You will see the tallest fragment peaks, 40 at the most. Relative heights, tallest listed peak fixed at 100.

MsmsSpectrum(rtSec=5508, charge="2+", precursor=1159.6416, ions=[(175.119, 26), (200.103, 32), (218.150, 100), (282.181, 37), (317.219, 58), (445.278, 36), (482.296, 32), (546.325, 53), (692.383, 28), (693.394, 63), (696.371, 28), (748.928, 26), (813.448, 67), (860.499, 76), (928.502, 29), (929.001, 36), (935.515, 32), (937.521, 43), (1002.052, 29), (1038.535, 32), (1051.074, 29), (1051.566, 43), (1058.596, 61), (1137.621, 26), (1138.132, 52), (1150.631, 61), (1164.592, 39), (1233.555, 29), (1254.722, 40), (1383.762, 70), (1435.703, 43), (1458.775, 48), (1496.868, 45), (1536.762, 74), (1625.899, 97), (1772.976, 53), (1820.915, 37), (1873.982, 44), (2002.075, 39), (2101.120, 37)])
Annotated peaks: 218.150 = y2 +AK; 317.219 = y3 +V; 445.278 = y4 +Q; 546.325 = y5 +T; 693.394 = y6 +F; 935.515 = y8 +LE; 1458.775 = y13; 860.499 = b8; 1058.596 = b10 +PT; 1254.722 = b12 +PV; 1383.762 = b13 +E; 692.383 = b13++; 1496.868 = b14 +L; 748.928 = b14++; 1625.899 = b15 +E; 813.448 = b15++; 1772.976 = b16 +F; 1873.982 = b17 +T; 937.521 = b17++; 2002.075 = b18 +Q; 2101.120 = b19 +V; 1051.074 = b19++; 282.181 = b3-H2O; 482.296 = b5-H2O; 1137.621 = b11-H2O; 928.502 = b17-H2O++; 929.001 = b17-NH3++; 1150.631 = parent-H2O++
Match: VTVSIFGRPTPVELEFTQVAK 0.99
Chemical formula: C107H172N26O31
Theoretical neutral mass: 2317.2682 Da
Intensity explained: 75%
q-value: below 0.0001
Observed mass: 2317.269 Da
Order not shown by the fragments: V1-R8, P9-T10, P11-V12, A20-K21

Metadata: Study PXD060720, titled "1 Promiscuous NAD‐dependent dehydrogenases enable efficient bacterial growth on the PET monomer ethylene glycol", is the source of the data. This sample is of Paracoccus denitrificans SD1 origin. The sample: material: cells. Cleaved with trypsin. MS2 spectra: HCD, acquired on Orbitrap Exploris 480.